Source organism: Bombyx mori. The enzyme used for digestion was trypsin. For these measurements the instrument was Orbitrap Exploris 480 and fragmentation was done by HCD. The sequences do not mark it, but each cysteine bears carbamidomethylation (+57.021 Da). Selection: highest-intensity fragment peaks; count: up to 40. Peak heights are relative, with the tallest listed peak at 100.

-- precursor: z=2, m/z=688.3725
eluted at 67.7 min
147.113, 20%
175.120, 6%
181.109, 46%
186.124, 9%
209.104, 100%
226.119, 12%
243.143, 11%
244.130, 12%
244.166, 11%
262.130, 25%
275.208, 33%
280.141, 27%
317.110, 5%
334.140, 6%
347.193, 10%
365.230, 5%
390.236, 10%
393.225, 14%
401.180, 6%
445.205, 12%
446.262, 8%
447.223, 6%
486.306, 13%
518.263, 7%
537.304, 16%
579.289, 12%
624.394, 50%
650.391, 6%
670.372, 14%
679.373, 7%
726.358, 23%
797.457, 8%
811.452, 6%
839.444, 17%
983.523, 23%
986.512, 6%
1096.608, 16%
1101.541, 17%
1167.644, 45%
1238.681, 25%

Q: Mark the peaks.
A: 147.113: y1; 275.208: y2; 390.236: y3; 537.304: y4; 650.391: y5; 797.457: y6; 983.523: y8; 1096.608: y9; 1167.644: y10; 1238.681: y11; 209.104: b2; 280.141: b3; 393.225: b4; 579.289: b6; 726.358: b7; 839.444: b8; 986.512: b9; 1101.541: b10; 262.130: b3-H2O; 181.109: a2; 365.230: a4; 811.452: a8; 679.373: precursor-H2O++; 244.130: DK internal; 334.140: GEF internal; 447.223: LGEF internal

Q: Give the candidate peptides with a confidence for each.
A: HAALGEFIFDKK
Certainty: firm, 99%
Alternative assignments: none

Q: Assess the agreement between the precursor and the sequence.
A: The calculated m/z comes out at 688.3721, for an error of +0.6 ppm.

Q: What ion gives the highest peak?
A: At m/z 209.104: b2, corresponding to the first 2 residues (HA), charge 1+.

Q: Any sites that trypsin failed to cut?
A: 1 missed: after K11.